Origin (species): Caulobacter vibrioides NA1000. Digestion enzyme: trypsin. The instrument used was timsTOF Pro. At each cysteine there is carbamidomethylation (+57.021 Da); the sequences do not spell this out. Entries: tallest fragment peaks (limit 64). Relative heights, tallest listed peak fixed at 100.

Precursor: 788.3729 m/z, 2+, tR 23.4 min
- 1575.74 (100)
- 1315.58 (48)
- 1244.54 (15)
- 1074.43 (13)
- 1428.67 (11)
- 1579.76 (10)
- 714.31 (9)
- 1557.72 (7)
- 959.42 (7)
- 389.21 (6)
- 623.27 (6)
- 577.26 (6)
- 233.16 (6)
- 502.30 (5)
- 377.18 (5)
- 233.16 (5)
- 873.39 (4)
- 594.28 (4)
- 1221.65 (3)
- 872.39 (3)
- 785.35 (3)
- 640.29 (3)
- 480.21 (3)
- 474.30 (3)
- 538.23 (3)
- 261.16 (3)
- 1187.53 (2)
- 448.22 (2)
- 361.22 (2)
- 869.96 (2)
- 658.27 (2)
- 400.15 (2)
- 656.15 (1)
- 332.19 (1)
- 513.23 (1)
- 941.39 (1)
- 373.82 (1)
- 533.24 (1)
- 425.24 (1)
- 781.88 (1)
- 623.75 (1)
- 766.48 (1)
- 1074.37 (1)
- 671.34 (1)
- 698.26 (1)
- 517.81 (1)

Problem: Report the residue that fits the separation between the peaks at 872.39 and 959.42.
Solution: Delta = 87.03; match: serine (S) (residue mass 87.03).

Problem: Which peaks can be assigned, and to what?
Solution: 233.16 a2, 261.16 b2, 332.19 b3, 361.22 a4, 377.18 y3, 389.21 b4, 448.22 y4, 474.30 a5, 480.21 y9++, 502.30 b5, 577.26 y5, 594.28 y11++, 714.31 y6, 785.35 y7, 872.39 y8, 941.39 y9-H2O, 959.42 y9, 1074.43 y10, 1187.53 y11, 1244.54 y12, 1315.58 y13, 1428.67 y14, 1575.74 p

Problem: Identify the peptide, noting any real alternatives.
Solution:
1. FIAGIDSSAHEASDR [near certain, 99%]

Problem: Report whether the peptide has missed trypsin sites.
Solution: No missed sites.

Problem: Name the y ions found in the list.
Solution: y3, y4, y5, y6, y7, y8, y9, y10, y11, y12, y13 and y14.

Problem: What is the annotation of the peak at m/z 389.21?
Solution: m/z 389.21 is labelled b4, which refers to the first 4 residues (FIAG), charge 1+.